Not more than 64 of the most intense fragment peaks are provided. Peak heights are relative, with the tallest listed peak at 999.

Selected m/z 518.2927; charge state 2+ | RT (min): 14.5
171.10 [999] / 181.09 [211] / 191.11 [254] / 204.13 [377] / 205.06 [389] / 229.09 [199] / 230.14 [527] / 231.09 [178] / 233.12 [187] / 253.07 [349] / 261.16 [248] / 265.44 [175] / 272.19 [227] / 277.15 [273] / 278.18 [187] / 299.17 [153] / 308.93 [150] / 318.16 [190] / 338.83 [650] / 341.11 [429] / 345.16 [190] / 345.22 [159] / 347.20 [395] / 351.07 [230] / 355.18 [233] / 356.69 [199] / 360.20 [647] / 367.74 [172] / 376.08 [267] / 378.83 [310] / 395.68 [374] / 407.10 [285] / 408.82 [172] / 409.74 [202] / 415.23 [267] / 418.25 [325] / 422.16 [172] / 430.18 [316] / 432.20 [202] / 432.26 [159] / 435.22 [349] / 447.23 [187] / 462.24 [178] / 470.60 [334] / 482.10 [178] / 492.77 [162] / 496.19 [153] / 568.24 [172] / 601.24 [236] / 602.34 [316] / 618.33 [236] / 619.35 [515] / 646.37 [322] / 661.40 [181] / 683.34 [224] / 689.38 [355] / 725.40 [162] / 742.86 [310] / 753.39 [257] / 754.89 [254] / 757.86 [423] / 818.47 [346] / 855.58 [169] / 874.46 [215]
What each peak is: y3 = 345.22 | b3 = 347.20 | y4-NH3 = 415.23 | b4 = 418.25 | y4 = 432.26 | y5 = 618.33 | y6 = 689.38
Candidate sequences:
1. AFKAWSVAR - 0.90
Elemental formula: C49H74N14O11
Calculated mass: 1034.5661 Da
Mass error: +4.5 ppm
Share of listed intensity explained: 11%
Cleavages seen: 4 of 8
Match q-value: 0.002
Observed mass: 1034.571 Da
Order not fixed by the main ion series: A1-K3, V7-R9

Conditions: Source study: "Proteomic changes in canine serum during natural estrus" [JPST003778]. The sample: organism: Canis lupus familiaris; material: serum. The digest was prepared with trypsin.